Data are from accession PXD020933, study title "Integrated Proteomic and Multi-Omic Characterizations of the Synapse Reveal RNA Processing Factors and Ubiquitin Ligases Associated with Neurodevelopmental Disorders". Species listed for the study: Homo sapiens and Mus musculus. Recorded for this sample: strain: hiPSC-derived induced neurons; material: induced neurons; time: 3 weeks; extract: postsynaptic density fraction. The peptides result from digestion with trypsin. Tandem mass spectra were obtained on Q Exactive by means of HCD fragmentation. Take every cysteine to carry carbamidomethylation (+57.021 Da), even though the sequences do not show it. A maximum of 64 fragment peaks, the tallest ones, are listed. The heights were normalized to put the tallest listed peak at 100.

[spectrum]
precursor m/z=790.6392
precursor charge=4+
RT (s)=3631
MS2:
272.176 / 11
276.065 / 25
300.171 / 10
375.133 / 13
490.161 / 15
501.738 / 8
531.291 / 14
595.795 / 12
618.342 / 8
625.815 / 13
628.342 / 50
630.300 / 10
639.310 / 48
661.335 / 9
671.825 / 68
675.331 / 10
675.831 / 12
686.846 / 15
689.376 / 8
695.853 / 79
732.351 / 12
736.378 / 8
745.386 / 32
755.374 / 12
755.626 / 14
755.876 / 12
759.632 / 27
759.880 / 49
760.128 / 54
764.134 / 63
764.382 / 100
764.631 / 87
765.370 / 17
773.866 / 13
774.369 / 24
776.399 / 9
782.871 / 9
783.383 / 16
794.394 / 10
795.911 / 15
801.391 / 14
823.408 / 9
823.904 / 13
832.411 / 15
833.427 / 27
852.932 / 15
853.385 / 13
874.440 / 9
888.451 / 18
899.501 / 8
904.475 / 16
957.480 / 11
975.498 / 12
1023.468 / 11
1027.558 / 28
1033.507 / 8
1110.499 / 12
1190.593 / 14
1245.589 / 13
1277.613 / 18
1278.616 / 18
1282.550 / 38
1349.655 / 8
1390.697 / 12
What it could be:
1) CDVDIRKDLYANTVLSGGTTMYPDIADR: probable
Explained intensity: 16%; Bonds covered: 9 of 27; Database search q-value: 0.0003; Protein match: Cytoskeletal beta-actin (Actb, O89054); Protein positions: 94-121; Precursor neutral mass: 3158.528 Da; Residues the ladder does not order: C1-D2, I5-D8, L9-Y10, L15-R28
Peak labels: b2+ at 276.065, b3+ at 375.133, b4+ at 490.161, b8++ at 501.738, b11++ at 675.331, b11++ 13C at 675.831, b12++ at 732.351, b13-H2O++ at 773.866, b13-NH3++ at 774.369, b13++ at 782.871, b14-H2O++ at 823.408, b14-NH3++ at 823.904, b14++ at 832.411, b23-NH3++ at 1277.613, b10+ at 1278.616, b11+ at 1349.655
Probably mixed in: KQIWTLEQPPDEAGSAAVCLR, charge 3, m/z 790.41; its peaks: y5+ at 618.342, y6+ at 689.376, y8+ at 833.427, b7+ at 899.501, b8+ at 1027.558, y10+ at 1033.507, y12+ at 1245.589